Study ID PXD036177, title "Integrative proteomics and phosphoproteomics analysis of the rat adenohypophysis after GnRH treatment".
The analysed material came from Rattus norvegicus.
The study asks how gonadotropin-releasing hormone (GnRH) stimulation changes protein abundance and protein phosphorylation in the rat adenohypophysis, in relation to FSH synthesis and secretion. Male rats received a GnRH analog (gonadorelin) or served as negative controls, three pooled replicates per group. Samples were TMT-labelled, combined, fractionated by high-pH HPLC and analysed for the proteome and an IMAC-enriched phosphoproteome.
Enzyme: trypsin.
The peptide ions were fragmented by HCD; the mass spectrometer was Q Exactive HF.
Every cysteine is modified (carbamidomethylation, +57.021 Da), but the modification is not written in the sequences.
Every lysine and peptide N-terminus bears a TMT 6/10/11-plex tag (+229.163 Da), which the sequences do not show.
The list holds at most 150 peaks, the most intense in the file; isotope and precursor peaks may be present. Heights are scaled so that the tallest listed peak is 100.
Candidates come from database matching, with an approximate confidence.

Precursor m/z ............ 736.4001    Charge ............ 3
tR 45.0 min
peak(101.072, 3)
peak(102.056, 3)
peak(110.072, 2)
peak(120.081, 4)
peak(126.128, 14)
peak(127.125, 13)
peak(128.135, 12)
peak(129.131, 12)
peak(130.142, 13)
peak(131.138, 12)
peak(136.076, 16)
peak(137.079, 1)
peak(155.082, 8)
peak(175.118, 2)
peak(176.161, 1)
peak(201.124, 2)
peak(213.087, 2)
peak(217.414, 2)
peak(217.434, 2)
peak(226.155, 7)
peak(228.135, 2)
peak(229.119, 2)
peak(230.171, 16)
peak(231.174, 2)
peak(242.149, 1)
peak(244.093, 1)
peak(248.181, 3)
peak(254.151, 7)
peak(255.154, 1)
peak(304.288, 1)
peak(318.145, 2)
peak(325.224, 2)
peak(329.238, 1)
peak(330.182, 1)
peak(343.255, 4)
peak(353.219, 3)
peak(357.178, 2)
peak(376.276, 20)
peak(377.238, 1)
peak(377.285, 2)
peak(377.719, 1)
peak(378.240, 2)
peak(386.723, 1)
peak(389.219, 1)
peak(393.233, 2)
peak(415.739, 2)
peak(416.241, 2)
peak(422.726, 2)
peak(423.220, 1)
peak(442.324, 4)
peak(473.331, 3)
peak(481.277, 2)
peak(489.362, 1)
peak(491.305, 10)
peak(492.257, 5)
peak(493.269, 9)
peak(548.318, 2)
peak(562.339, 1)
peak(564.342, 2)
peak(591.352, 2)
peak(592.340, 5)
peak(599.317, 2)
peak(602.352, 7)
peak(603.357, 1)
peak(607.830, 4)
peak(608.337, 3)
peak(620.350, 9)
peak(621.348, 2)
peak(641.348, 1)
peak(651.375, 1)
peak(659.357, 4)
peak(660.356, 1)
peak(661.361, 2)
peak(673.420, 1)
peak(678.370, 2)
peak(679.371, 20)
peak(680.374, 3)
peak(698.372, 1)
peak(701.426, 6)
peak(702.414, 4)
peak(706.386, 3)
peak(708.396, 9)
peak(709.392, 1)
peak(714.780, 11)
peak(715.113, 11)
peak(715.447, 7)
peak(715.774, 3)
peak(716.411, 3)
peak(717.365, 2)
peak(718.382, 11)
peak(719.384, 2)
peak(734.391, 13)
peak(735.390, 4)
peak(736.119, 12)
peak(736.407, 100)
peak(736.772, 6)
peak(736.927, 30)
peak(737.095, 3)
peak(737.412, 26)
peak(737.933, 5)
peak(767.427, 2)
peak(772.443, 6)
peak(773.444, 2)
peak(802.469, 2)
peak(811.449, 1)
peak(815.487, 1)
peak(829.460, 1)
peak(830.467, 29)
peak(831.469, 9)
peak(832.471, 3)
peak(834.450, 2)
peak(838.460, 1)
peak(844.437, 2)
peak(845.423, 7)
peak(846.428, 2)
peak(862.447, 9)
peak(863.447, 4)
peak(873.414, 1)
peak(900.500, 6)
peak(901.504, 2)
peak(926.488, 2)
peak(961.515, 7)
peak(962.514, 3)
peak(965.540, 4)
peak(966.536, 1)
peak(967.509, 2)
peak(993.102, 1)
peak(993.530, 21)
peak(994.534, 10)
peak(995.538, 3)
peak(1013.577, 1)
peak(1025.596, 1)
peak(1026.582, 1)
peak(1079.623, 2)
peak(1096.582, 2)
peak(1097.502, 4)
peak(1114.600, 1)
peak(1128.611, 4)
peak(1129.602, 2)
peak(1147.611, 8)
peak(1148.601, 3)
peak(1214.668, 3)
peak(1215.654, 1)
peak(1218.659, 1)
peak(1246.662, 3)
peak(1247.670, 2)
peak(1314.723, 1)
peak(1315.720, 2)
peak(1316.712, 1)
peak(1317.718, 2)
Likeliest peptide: LVCVEYPGVVQNEDK, 0.99
Modifications: only the fixed ones
Calculated monoisotopic mass: 2206.1710 Da
Precursor error: +3.4 ppm
Matched intensity: 47%
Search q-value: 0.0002
Organism: Rattus norvegicus
Observed mass: 2206.178 Da
Assigned peaks:
ion	m/z
y1	376.276
y2	491.305
y3	620.350
y4	734.391
y5	862.447
y6	961.515
y9	1214.668
y9²⁺	607.830
b1	343.255
b2	442.324
b3	602.352
b4	701.426
b5	830.467
b6	993.530
b8	1147.611
b9	1246.662
y4-NH3	717.365
y5-H2O	844.437
y5-NH3	845.423
y5-H2O²⁺	422.726
y5-NH3²⁺	423.220
y9-NH3²⁺	599.317
a5	802.469
a6	965.540
internal PG	155.082
internal VE-CO	201.124
internal VQ	228.135
internal VE	229.119
internal NE	244.093
internal PGV	254.151
internal YPG	318.145
internal PGVV	353.219
internal PGVVQ	481.277
imm. Q	101.072
imm. E	102.056
imm. Y	136.076
intact tag	230.171
reporter ion	126.128
reporter ion	127.125
reporter ion	128.135
reporter ion	129.131
reporter ion	130.142
reporter ion	131.138
imm. Y+i	137.079
intact tag+i	231.174
internal PGV+i	255.154
b3+i	603.357
y9²⁺+i	608.337
y3+i	621.348
y4+i	735.390
b5+i	831.469
b5+2i	832.471
y5-NH3+i	846.428
y5+i	863.447
y6+i	962.514
a6+i	966.536
b6+i	994.534
b6+2i	995.538
b9+i	1247.670